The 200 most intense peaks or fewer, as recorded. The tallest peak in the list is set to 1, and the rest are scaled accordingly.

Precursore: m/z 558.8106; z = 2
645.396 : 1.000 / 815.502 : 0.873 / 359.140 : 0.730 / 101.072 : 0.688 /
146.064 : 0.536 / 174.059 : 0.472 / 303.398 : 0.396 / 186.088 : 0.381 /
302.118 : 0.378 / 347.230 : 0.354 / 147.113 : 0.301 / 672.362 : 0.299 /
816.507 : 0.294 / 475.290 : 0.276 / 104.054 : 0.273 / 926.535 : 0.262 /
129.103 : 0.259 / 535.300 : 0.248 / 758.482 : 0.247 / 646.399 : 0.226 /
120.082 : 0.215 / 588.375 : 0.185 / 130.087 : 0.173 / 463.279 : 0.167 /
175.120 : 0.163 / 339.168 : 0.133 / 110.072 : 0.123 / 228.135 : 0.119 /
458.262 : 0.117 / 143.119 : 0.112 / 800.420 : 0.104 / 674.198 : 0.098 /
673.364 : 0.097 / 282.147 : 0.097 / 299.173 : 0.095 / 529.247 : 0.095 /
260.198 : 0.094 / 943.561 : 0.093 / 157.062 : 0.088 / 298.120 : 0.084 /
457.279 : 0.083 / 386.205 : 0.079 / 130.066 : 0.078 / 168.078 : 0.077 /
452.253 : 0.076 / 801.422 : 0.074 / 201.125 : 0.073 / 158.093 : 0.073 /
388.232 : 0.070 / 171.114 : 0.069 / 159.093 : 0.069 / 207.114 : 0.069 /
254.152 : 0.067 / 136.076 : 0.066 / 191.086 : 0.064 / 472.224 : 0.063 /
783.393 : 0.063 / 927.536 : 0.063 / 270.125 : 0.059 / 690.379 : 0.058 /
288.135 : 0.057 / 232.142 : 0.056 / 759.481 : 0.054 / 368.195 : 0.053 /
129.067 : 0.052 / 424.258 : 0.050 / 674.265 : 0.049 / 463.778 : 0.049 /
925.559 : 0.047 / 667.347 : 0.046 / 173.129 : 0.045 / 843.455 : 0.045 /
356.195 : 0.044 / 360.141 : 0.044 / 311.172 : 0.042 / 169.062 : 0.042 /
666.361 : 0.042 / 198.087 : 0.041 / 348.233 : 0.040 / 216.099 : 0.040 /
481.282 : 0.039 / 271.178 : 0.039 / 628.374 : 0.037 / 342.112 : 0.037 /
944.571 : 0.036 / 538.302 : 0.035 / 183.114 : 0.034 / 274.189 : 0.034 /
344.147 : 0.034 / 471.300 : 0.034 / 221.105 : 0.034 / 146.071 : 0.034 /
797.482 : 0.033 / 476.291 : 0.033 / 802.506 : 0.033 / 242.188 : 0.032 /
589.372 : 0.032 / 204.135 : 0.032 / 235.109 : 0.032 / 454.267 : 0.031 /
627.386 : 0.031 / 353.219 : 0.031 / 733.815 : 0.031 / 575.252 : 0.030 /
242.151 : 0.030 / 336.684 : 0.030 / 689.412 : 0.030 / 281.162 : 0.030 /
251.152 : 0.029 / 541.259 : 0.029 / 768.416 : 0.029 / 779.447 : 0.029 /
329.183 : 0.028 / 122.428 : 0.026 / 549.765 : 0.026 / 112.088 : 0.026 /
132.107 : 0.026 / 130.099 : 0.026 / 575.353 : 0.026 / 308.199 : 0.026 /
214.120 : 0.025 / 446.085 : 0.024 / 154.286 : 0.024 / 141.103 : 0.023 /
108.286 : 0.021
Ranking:
- [+42.0106]-MQGLGLQSLK 0.99
Chemical formula: C48H85N13O15S | Mass error: +5.2 ppm | Explained intensity: 69% | Backbone bonds with an ion: 9 of 9 | Protein match: GEO09626p1 (ND-MLRQ, Q8SYJ2) | Location: 1-10 | Stretches of unproven order: none
Fragment ions: y6 = 645.396 | y8 = 815.502 | b3 = 359.140 | imm(Q) = 101.072 | a1 = 146.064 | b1 = 174.059 | int(QG) = 186.088 | b2 = 302.118 | y3 = 347.230 | y1 = 147.113 | y8 13C = 816.507 | y4 = 475.290 | imm(M) = 104.054 | y9-NH3 = 926.535 | y1-H2O = 129.103 | y7 = 758.482 | y6 13C = 646.399 | y5 = 588.375 | y1-NH3 = 130.087 | y9-H2O²⁺ = 463.279 | int(GLG) = 228.135 | y4-NH3 = 458.262 | int(GL-CO) = 143.119 | int(QGL) = 299.173 | b5 = 529.247 | y2 = 260.198 | y9 = 943.561 | y4-H2O = 457.279 | int(GLQS) = 386.205 | int(SL) = 201.125 | int(QG-CO) = 158.093 | int(GL) = 171.114 | b4 = 472.224 | y9-NH3 13C = 927.536 | y7 13C = 759.481 | y9-H2O²⁺ 13C = 463.778 | y9-H2O = 925.559 | int(SL-CO) = 173.129 | int(QGLG) = 356.195 | b3 13C = 360.141 | int(LQS-H2O) = 311.172 | int(QS-H2O) = 198.087 | y3 13C = 348.233 | int(QS) = 216.099 | y6-NH3 = 628.374 | b3-NH3 = 342.112 | y9 13C = 944.571 | int(SL-H2O) = 183.114 | y4 13C = 476.291 | y2-H2O = 242.188 | y6-H2O = 627.386 | int(LQ) = 242.151 | int(LQS) = 329.183

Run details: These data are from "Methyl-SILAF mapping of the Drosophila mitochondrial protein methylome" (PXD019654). Taxonomy: Drosophila melanogaster. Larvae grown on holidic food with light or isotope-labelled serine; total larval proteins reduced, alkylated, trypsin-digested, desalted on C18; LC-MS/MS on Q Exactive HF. Enzyme: trypsin. Fragmented using HCD.